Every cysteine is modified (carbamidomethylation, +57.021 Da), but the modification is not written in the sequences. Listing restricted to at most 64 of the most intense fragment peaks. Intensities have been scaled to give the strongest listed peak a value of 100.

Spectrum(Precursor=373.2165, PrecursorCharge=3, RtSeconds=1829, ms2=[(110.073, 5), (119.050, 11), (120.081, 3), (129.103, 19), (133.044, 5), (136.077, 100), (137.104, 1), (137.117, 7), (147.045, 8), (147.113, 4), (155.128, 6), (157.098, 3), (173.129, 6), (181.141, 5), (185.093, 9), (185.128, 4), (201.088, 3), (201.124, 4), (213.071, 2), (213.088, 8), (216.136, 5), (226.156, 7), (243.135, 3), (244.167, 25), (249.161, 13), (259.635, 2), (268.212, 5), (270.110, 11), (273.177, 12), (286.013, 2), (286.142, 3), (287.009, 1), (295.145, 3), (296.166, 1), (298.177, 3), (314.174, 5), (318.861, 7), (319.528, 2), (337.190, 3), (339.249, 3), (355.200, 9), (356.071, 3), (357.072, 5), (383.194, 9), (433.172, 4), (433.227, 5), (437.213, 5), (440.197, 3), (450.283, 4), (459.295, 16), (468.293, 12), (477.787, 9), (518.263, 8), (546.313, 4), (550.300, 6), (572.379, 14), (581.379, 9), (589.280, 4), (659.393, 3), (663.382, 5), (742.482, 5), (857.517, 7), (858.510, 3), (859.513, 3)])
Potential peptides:
- YPDGIISKPK	0.99
Elemental formula: C52H84N12O15
From protein: N(6)-adenosine-methyltransferase catalytic subunit METTL3 (METTL3, Q86U44)
Residues: 569-578
Organism: Homo sapiens
Precursor neutral mass: 1116.628 Da
Fragment ions:
147.11	y1
244.17	y2
459.30	y4
572.38	y5
742.48	y7
857.52	y8
477.79	y9²⁺
318.86	y9³⁺
433.17	b4
129.10	y1-H2O
226.16	y2-H2O
270.11	int. PDG
286.14	int. DGI
383.19	int. PDGI
136.08	imm Y

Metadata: Taxonomy: Homo sapiens. Proteolysis was carried out with trypsin. Peptides were fragmented with HCD.